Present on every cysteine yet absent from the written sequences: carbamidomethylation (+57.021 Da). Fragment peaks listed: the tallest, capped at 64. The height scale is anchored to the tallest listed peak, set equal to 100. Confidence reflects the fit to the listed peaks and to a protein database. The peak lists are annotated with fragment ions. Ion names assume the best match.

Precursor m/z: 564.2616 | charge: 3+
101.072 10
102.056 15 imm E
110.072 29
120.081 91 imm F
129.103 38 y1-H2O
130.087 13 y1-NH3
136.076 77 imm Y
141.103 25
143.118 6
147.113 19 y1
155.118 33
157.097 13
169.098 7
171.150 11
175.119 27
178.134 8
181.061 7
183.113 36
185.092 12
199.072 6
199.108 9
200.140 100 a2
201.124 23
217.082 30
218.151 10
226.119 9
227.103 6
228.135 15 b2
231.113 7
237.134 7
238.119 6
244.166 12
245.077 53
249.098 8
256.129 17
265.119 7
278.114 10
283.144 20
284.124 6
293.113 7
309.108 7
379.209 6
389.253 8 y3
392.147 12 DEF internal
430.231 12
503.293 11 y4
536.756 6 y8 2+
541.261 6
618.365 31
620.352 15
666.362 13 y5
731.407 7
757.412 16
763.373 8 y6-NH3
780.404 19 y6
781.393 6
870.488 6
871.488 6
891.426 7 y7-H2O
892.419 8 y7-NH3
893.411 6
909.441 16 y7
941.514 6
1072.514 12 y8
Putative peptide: NIDEFYENYNNKK, confident, 99%
Share of listed intensity explained: 45%
Protein's organism: Neurospora crassa
Observed mass: 1689.763 Da

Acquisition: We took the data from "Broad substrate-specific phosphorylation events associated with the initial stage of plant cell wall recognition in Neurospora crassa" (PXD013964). The sample was obtained from Neurospora crassa. The sample: strain: FGSC 2489; genotype: wild type; medium: Vogel's salts, pre-grown on 2% sucrose; treatment: D-galacturonic acid + L-rhamnose; dose: 1 mM each; time: 2 minute. Digestion of the proteins employed trypsin. These spectra were measured on Q Exactive.